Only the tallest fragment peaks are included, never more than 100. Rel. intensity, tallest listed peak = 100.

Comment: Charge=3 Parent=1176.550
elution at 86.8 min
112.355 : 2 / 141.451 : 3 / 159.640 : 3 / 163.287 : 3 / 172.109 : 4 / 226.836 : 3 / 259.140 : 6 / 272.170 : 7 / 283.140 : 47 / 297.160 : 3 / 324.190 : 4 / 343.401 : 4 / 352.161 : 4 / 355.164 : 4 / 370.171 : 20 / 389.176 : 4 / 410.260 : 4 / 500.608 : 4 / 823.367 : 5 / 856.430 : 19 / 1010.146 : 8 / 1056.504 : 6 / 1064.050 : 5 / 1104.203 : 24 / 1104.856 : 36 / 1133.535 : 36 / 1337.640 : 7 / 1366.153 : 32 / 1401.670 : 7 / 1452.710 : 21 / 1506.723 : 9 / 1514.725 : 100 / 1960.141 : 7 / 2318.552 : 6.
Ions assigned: 172.109: y3^2; 272.170: y2; 283.140: int(PGQ); 355.164: int(QPE); 370.171: int(SPGQ); 856.430: y9; 1056.504: y11; 1337.640: y27^2; 1366.153: y28^2; 1401.670: y29^2; 1452.710: y15; 1506.723: y16-17; 1514.725: y31^2
Rank 1: [Carbamyl]-SSPGQPEAGPEGAQERPSQAAPAVEAEGPGSSQAPR, probability 0.90
PTMs: carbamylation on the N-terminus
Molecular formula: C144H227N47O57
Bonds covered: 9 of 35
Protein: Alpha-taxilin (TXLNA, P40222)
Position in protein: 18-53
Observed mass: 3526.628 Da
Residues the ladder does not order: S1-Q5, P6-E7, P10-A21, P22-E25, A26-E27, G28-Q33, P35-R36

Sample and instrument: Sample species: Homo sapiens. Recorded for this sample: strain: HEK293T; material: cells; method: Q Exactive, data-dependent MS/MS. The protease used was trypsin. The fragmentation method was HCD.